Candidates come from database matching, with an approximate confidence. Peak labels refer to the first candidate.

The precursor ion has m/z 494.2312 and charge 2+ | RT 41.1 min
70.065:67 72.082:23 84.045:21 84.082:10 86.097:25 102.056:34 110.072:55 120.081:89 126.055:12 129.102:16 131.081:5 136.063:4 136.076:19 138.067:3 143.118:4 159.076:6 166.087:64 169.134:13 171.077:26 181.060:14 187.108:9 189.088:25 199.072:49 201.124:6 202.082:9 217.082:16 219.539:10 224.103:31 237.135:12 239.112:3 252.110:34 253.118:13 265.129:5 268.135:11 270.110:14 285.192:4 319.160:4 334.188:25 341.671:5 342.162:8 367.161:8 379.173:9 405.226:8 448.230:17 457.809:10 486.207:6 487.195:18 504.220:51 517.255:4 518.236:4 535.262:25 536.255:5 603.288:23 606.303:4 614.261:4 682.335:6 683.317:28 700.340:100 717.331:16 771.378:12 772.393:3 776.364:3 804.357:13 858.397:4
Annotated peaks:
y1 +F 166.09
y2 +S 253.12
y3 +N 367.16
y4 +H 504.22
y5 +V 603.29
y6 +P 700.34
y7 +A 771.38
b2 +ES 217.08
y4-H2O 486.21
y4-NH3 487.20
y6-H2O 682.34
y6-NH3 683.32
y6-H2O++ 341.67
y6-NH3++ 342.16
b2-H2O 199.07
b3-H2O 270.11
b7-H2O 717.33
b8-H2O 804.36
a1 102.06
a2 189.09
internal-SA-CO 131.08
internal-SA 159.08
internal-NS 202.08
internal-VH 237.14
internal-HN 252.11
internal-PVH 334.19
internal-APVH 405.23
internal-PVHN 448.23
internal-PVHNS 535.26
imm. P 70.07
imm. V 72.08
imm. E-H2O 84.05
imm. H 110.07
imm. F 120.08
Assignment: ESAPVHNSF
Match confidence: 99%
PTMs: none
Elemental formula: C43H62N12O15
Mass error: +2.1 ppm
Explained intensity: 76%
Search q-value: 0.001

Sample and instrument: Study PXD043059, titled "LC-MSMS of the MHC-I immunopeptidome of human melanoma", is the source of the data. Taxonomy: Homo sapiens. Sample details: extract: MHC class I immunoprecipitated peptides. Undigested sample; no protease applied. Which instrument? orbitrap.